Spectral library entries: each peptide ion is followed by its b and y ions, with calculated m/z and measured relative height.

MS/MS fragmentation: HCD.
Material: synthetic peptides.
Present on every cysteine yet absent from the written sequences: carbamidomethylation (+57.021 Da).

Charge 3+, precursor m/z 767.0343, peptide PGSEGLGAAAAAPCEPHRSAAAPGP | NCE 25
116.071 77 y1
155.081 60 b2
173.092 54 y2
242.114 21 b3
270.145 891 y3
341.182 81 y4
371.156 57 b4
428.178 8 b5
480.754 41 y10²⁺
541.262 65 b6
598.283 7 b7
669.320 26 b8
673.817 113 y13²⁺
709.336 39 y14²⁺
726.389 8 y8
740.357 48 b9
744.854 10 y15²⁺
780.373 38 y16²⁺
811.394 40 b10
815.891 40 y17²⁺
851.410 26 y18²⁺
865.407 10 b18²⁺
879.921 98 y19²⁺
882.432 62 b11
908.923 18 b19²⁺
936.463 35 y20²⁺
944.442 42 b20²⁺
953.469 109 b12
960.501 53 y10
964.973 51 y21²⁺
979.961 133 b21²⁺
1015.479 999 b22²⁺
1092.516 36 b24²⁺
1101.521 11 y24²⁺
1339.595 8 b15
1346.627 41 y13

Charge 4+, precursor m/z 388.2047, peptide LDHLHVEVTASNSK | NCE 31
147.113 194 y1
218.114 42 y4²⁺
229.118 143 b2
234.145 494 y2
308.664 250 b5²⁺
348.188 293 y3
358.198 301 b6²⁺
366.177 350 b3
422.719 999 b7²⁺
435.220 626 y4
472.253 183 b8²⁺
479.261 138 b4
506.257 255 y5
607.305 38 y6
616.320 521 b5
715.389 215 b6
844.431 282 b7
943.500 60 b8

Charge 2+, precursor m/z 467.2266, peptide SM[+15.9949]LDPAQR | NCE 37
175.119 80 y1
235.075 182 b2
236.137 18 y4²⁺
303.178 17 y2
348.159 15 b3
374.215 19 y3
463.186 4 b4
471.267 999 y4
586.294 70 y5
699.378 100 y6

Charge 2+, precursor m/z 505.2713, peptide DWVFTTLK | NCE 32
147.113 103 y1
260.197 126 y2
302.114 539 b2
361.245 109 y3
401.182 34 b3
462.292 180 y4
609.361 635 y5
708.429 999 y6

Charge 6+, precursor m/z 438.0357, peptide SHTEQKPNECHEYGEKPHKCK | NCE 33
147.113 57 y1
225.098 999 b2
286.652 61 y4²⁺
307.143 348 y2
326.146 243 b3
335.179 332 y5²⁺
351.165 50 b9³⁺
382.862 35 y9³⁺
399.226 92 y6²⁺
435.238 198 y3
455.188 131 b4
471.563 125 y11³⁺
492.258 333 y8²⁺
524.906 113 y12³⁺
567.921 43 y13³⁺
572.297 151 y4
573.790 255 y9²⁺
583.247 101 b5
605.935 93 y14³⁺
609.585 39 b15³⁺
638.311 218 y10²⁺
669.350 378 y5
706.841 82 y11²⁺
797.445 41 y6
908.399 36 y14²⁺
983.509 35 y8

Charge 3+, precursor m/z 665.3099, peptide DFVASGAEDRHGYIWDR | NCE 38
175.119 999 y1
263.103 989 b2
290.146 53 y2
362.171 185 b3
473.730 42 y7²⁺
476.225 110 y3
551.781 389 y8²⁺
589.309 40 y4
609.294 157 y9²⁺
703.310 48 b13²⁺
737.845 220 y12²⁺
752.373 60 y5
781.361 699 y13²⁺
809.394 249 y6
816.879 996 y14²⁺
866.414 408 y15²⁺
946.453 330 y7